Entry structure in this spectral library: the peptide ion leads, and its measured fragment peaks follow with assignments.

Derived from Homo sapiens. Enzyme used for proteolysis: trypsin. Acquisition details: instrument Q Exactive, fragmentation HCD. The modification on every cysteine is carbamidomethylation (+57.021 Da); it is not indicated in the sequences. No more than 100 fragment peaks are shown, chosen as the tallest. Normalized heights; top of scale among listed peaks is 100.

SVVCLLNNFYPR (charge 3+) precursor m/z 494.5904
110.071/11.1
114.091/4.8
115.087/4.1
116.983/3.4
117.102/8.9
120.081/100.0 = imm. F
124.081/2.9
127.075/2.8
129.102/67.3
129.111/4.2
130.086/3.9
133.043/11.9 = imm. C(cam)
133.086/44.5
134.993/2.8
136.076/68.7 = imm. Y
141.102/3.8
143.118/4.1
147.112/8.2
154.123/22.3
157.097/19.8
158.092/4.4 = y1-NH3
159.092/4.2
159.113/75.7 = a2
166.086/54.0
169.097/18.5 = b2-H2O
169.133/22.3
171.112/3.1
171.149/34.1
175.119/40.5 = y1
177.111/4.7
183.113/3.0
183.149/4.4
185.164/4.8
187.107/22.1 = b2
197.129/30.0
199.179/3.3
201.123/4.7
207.112/2.8
210.026/4.1
212.102/10.2
213.160/3.8
219.898/3.2
223.108/8.7
228.134/4.5 = internal LN
229.099/24.4
235.108/5.2
237.123/21.6
243.079/3.1
246.127/18.1 = internal CL-CO
249.123/5.4
251.102/10.2
254.161/2.9 = y2-H2O
255.144/24.1 = y2-NH3
257.095/8.4
260.107/18.1 = internal VC
267.158/5.1
268.164/3.5 = b3-H2O
271.140/8.5
272.171/70.8 = y2
274.122/13.0 = internal CL
277.116/3.0
282.181/15.0
283.178/5.2
286.176/5.1 = b3
293.160/3.1
294.143/4.7
296.196/16.3
305.130/5.4
311.171/24.0
322.139/12.3
323.232/9.3
325.189/3.0
332.159/3.9
341.244/9.6
351.203/2.9
355.196/3.3
361.148/3.4
365.219/3.9
368.191/4.7
373.188/4.5 = internal VCL
381.248/4.1
383.225/3.2
393.213/3.8
410.239/11.5
421.206/5.3
435.235/32.7 = y3
442.219/2.9
446.206/3.8 = b4
536.278/3.2
538.339/2.9
555.291/2.9
582.305/14.3 = y4
635.359/3.3
636.340/2.9
653.363/3.5
696.345/5.0 = y5
793.352/3.5
810.387/12.5 = y6
906.447/4.6 = y7-NH3
923.473/4.8 = y7
Posterior probability: 99%